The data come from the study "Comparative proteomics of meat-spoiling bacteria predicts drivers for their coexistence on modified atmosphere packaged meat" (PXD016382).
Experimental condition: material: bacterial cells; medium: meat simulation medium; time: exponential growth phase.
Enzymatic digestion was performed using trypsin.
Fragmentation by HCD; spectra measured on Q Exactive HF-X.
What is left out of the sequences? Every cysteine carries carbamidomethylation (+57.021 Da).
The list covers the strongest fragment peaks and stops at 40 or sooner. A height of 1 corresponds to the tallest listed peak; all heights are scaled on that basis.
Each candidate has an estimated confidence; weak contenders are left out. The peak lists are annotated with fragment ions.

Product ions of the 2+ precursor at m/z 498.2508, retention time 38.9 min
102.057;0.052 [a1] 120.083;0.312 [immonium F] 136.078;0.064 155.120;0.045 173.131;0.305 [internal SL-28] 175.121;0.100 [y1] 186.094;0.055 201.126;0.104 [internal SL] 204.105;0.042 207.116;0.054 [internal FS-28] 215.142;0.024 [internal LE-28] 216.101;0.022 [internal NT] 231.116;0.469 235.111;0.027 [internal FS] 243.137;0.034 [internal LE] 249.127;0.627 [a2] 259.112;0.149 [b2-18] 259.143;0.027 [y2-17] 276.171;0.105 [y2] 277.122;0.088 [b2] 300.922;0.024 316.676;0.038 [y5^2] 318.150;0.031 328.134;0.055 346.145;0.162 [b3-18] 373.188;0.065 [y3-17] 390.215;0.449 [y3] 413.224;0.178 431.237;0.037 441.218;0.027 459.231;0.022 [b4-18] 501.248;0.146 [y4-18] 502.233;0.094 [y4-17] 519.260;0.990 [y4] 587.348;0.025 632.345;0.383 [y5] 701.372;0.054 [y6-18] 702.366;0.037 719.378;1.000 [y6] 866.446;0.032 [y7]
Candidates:
- EFSLENTR	0.99
Modified residues: none | Chemical formula: C42H66N12O16 | Mass error: +15.1 ppm | Protein: Elongation factor G (fusA, A0A1D2JVD7) | Residues: 4-11 | Order not shown by the fragments: none